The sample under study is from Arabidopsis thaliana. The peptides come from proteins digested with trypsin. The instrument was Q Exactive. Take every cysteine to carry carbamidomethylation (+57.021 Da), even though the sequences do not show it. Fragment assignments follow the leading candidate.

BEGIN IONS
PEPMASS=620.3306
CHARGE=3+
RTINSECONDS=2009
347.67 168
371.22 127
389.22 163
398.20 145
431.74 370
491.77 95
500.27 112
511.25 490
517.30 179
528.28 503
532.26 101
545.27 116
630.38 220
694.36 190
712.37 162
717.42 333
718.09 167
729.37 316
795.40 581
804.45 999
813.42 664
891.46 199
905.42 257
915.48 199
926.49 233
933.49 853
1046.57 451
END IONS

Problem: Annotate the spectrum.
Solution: 517.30 y_4 | 630.38 y_5 | 717.42 y_6 | 804.45 y_7 | 933.49 y_8 | 1046.57 y_9 | 528.28 b_5 | 712.37 b_7 | 813.42 b_8 | 926.49 b_9 | 371.22 y_3-H2O | 500.27 y_4-NH3 | 915.48 y_8-H2O | 511.25 b_5-NH3 | 694.36 b_7-H2O | 795.40 b_8-H2O | 398.20 b_8-H2O^2

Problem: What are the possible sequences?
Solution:
#1 KVDANPSTLESSLQELK, 99%

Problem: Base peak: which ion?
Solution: Peak at m/z 804.45, assigned y_7: the last 7 residues (SSLQELK), charge 1+.

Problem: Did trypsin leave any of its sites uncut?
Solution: No cut occurred after K1, so the count is 1.

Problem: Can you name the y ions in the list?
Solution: y4, y5, y6, y7, y8 and y9.

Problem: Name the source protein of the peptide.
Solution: Thioredoxin-like protein Clot (At5g42850, Q9FMN4), residues 5 to 21.